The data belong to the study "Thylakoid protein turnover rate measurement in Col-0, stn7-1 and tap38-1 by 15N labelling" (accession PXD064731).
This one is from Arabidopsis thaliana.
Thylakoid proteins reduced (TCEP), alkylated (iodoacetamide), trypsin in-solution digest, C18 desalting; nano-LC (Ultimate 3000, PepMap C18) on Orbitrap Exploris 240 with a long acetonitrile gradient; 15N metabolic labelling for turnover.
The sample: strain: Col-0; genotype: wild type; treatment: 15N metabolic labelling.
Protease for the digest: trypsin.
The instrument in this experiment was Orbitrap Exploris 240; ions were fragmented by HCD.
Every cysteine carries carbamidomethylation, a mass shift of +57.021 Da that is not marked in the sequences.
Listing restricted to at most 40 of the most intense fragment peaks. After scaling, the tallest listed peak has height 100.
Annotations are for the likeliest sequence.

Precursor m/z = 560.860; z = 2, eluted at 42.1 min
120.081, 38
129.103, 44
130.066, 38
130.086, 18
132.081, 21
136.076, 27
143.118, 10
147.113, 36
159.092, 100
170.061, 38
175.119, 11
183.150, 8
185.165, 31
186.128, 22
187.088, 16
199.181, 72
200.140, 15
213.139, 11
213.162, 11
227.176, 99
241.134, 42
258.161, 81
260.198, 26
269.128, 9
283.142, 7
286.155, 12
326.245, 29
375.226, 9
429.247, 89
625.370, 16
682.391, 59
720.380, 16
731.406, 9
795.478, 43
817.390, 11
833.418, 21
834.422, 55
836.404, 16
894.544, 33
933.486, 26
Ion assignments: 227.176 (b2), 429.247 (y4), 199.181 (a2), 682.391 (y7), 129.103 (y1-H2O), 795.478 (y8), 147.113 (y1), 894.544 (y9), 326.245 (b3), 130.086 (y1-NH3), 625.370 (y6), 283.142 (int PGQ)
Peptide candidates:
1) ILVIGPVPGQK	very high
Modified residues: none | Chemical formula: C53H93N13O13 | Backbone bonds with an ion: 6 of 10 | Neutral mass: 1119.705 Da